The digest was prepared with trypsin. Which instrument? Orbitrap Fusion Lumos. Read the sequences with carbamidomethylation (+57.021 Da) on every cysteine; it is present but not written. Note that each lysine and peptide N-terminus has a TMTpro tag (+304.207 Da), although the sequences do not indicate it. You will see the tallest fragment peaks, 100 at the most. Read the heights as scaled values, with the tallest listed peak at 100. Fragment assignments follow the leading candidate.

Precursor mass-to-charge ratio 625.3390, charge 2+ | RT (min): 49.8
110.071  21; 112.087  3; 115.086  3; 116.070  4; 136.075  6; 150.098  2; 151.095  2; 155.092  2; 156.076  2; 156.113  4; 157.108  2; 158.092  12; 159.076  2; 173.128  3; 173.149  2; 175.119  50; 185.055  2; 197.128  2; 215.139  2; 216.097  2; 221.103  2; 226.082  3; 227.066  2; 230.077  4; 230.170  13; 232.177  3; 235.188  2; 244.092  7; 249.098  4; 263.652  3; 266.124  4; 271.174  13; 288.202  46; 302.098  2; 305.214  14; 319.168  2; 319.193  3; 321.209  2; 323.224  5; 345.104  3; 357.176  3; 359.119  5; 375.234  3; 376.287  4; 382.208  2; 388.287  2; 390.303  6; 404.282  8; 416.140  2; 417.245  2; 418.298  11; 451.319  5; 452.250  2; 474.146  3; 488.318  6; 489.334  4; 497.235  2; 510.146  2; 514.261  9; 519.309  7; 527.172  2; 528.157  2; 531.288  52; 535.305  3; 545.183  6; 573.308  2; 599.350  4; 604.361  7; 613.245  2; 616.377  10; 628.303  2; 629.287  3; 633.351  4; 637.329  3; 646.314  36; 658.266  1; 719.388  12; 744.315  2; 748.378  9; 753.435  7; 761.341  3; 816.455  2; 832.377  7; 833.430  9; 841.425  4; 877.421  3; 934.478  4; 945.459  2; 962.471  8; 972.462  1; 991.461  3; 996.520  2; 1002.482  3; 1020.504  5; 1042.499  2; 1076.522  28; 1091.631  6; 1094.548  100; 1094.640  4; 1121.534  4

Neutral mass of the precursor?
With 1.00728 as the proton mass, (m/z − 1.00728) × 2 = 1248.663 Da.

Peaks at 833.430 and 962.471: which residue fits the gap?
Peak-to-peak difference 129.041; matches glutamate (E), residue mass 129.043.

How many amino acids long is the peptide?
A total of 8 residues.

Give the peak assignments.
112.087 = immonium R-17; 157.108 = y1-18; 158.092 = y1-17; 175.119 = y1; 216.097 = internal NE-28; 226.082 = internal NE-18; 230.077 = internal DN; 244.092 = internal NE; 271.174 = y2-17; 288.202 = y2; 302.098 = internal ADD; 305.214 = cleaved tag; 345.104 = internal DDN; 357.176 = internal NEI; 359.119 = internal DNE; 390.303 = a1; 416.140 = internal ADDN; 417.245 = y3; 418.298 = b1; 474.146 = internal DDNE; 489.334 = b2; 514.261 = y4-17; 531.288 = y4; 604.361 = b3; 628.303 = y5-18; 629.287 = y5-17; 646.314 = y5; 719.388 = b4; 744.315 = y6-17; 761.341 = y6; 832.377 = y7; 833.430 = b5; 934.478 = a6; 962.471 = b6

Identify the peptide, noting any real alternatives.
IADDNEIR
Confidence: confident, 99%
Other candidates: n/a

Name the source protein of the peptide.
Prolow-density lipoprotein receptor-related protein 1 (Lrp1, Q91ZX7), residues 3873 to 3880.

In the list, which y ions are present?
y1, y2, y3, y4, y5, y6 and y7.

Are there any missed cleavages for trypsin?
No site was missed.

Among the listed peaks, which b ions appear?
b1, b2, b3, b4, b5 and b6.